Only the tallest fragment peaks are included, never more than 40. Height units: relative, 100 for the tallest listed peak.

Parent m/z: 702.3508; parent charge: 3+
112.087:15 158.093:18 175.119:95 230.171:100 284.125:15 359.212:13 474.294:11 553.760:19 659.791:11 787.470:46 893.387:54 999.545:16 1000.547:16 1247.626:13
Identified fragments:
175.119  y1 +R
787.470  y7
999.545  y9 +PD
359.212  b1 +(tmt)-E
893.387  b6
553.760  b8^2 +GR
659.791  b10^2 +PD
158.093  y1-NH3
284.125  int. PDA
112.087  imm R-NH3
230.171  intact tag
1000.547  y9 isotope
Sequence: (tmt)-EC(cam)TGTDGRPDAVITLDR
Est. probability: 90%
Mods: a TMT 6/10/11-plex tag on the N-terminus and carbamidomethylation on C2
Calculated mass: 2104.0422 Da
Precursor error: -5.5 ppm
Matched intensity: 95%
Cleavages seen: 5 of 16
Protein: Dipeptidyl peptidase 3 (dpp3, Q6DI20)
Observed mass: 2104.031 Da
Order not fixed by the main ion series: C2-D6, G7-R8, P9-D10, A11-D16

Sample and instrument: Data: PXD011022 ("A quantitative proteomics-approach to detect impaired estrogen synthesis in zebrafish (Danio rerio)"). In terms of species, the sample is from Danio rerio. Experimental condition: material: testis; time: 21 days exposure. Protein digestion was performed with trypsin. The mass spectrometer was Q Exactive.